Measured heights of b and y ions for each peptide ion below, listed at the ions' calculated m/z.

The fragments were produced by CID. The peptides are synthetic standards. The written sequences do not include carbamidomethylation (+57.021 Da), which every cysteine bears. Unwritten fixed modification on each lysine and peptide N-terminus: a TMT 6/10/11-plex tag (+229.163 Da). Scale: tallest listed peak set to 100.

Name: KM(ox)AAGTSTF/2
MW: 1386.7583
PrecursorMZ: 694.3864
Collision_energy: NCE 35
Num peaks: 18
267.13 7 y(2)
354.17 1 y(3)
438.77 23 b(4)++
467.28 15 b(5)++
512.24 2 y(5)
517.81 58 b(6)++
561.32 100 b(7)++
583.27 6 y(6)
587.43 25 b(1)
611.85 75 b(8)++
654.31 42 y(7)
734.46 5 b(2)
801.34 2 y(8)
805.50 7 b(3)
876.54 12 b(4)
933.56 5 b(5)
1034.61 7 b(6)
1121.64 5 b(7)

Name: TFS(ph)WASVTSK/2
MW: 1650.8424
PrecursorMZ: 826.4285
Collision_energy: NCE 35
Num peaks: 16
331.22 11 b(1)
375.73 3 y(5)++
376.28 28 y(1)
463.31 23 y(2)
478.29 23 b(2)
564.36 57 y(3)
645.28 3 b(3)
661.32 13 y(9)++
663.42 20 y(4)
750.46 67 y(5)
902.40 25 b(5)
989.43 7 b(6)
1007.57 100 y(7)
1174.57 7 y(8)
1276.58 3 b(9)
1321.64 5 y(9)

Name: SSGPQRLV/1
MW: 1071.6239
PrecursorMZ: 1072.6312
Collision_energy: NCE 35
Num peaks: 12
317.20 2 b(1)
387.27 4 y(3)
404.23 7 b(2)
461.26 17 b(3)
515.33 2 y(4)
558.31 3 b(4)
612.38 9 y(5)
669.40 35 y(6)
686.37 25 b(5)
756.44 19 y(7)
842.47 100 b(6)
955.55 62 b(7)

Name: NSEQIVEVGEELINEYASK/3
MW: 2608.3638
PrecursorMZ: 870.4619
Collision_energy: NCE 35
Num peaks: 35
344.21 11 b(1)
349.21 3 y(4)++
376.28 100 y(1)
413.73 14 y(5)++
431.25 6 b(2)
463.31 97 y(2)
470.75 6 y(6)++
527.29 11 y(7)++
534.34 69 y(3)
560.29 17 b(3)
583.83 9 y(8)++
648.36 14 y(9)++
688.35 9 b(4)
697.41 74 y(4)
712.88 29 y(10)++
741.39 31 y(11)++
790.92 17 y(12)++
801.43 34 b(5)
826.45 83 y(5)
855.44 94 y(13)++
900.50 60 b(6)
904.98 6 y(14)++
940.49 69 y(6)
961.52 3 y(15)++
1025.55 20 y(16)++
1029.54 31 b(7)
1053.58 20 y(7)
1128.61 74 b(8)
1133.59 11 y(18)++
1166.66 3 y(8)
1185.63 9 b(9)
1295.70 9 y(9)
1314.67 14 b(10)
1556.80 9 b(12)
1669.88 14 b(13)

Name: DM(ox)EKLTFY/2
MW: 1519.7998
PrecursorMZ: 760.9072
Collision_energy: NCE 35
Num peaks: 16
329.15 3 y(2)
345.20 32 b(1)
430.20 3 y(3)
489.77 12 b(4)++
492.23 3 b(2)
543.28 10 y(4)
546.31 37 b(5)++
596.84 76 b(6)++
621.28 16 b(3)
670.37 100 b(7)++
900.54 29 y(5)
978.53 2 b(4)
1029.58 8 y(6)
1091.62 3 b(5)
1176.62 19 y(7)
1192.66 3 b(6)

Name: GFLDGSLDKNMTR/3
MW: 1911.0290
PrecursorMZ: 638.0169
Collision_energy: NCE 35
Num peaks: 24
287.19 2 b(1)
407.21 1 y(3)
434.26 5 b(2)
439.76 48 y(5)++
497.27 4 y(6)++
521.25 3 y(4)
547.34 8 b(3)
553.81 1 y(7)++
597.33 2 y(8)++
625.84 100 y(9)++
662.37 61 b(4)
683.35 22 y(10)++
696.40 4 b(9)++
719.39 8 b(5)
739.90 6 y(11)++
753.42 11 b(10)++
806.42 5 b(6)
813.43 3 y(12)++
818.94 11 b(11)++
869.47 24 b(12)++
878.51 71 y(5)
919.51 2 b(7)
993.53 1 y(6)
1034.54 20 b(8)